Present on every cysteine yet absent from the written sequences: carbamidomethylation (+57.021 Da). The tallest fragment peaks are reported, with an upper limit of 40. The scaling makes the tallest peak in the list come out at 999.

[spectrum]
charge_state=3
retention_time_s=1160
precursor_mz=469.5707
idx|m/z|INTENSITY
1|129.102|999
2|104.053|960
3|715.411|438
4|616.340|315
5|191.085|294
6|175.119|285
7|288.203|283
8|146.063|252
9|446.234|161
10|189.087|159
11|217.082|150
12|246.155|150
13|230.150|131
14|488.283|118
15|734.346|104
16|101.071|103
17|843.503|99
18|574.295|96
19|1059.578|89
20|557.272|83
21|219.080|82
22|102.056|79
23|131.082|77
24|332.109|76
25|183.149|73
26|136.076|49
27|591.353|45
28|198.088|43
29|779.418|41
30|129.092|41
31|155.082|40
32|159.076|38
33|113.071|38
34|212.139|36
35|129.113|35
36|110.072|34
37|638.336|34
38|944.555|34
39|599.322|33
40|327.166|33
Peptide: MSEDTKVQAELR - confident
Elemental formula: C57H99N17O22S | Calculated monoisotopic mass: 1405.6871 Da | Precursor mass error: +2.2 ppm | Share of listed intensity explained: 62% | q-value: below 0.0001 | Order taken from the database: A9-E10
Annotation: 101.071 imm Q | 102.056 imm E | 104.053 imm M | 129.113 imm R | 175.119 y1 | 189.087 internal SE-CO | 191.085 a2 | 212.139 internal TK-H2O | 217.082 internal SE | 219.080 b2 | 230.150 internal TK | 288.203 y2 | 332.109 internal SED | 488.283 y4 | 599.322 y5-NH3 | 616.340 y5 | 638.336 y11++ | 715.411 y6 | 843.503 y7 | 944.555 y8 | 1059.578 y9

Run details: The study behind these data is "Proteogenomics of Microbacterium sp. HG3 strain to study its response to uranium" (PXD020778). The sample was sourced from Microbacterium sp. Sample details: strain: HG3. Protease used: trypsin. MS instrument: Q Exactive HF.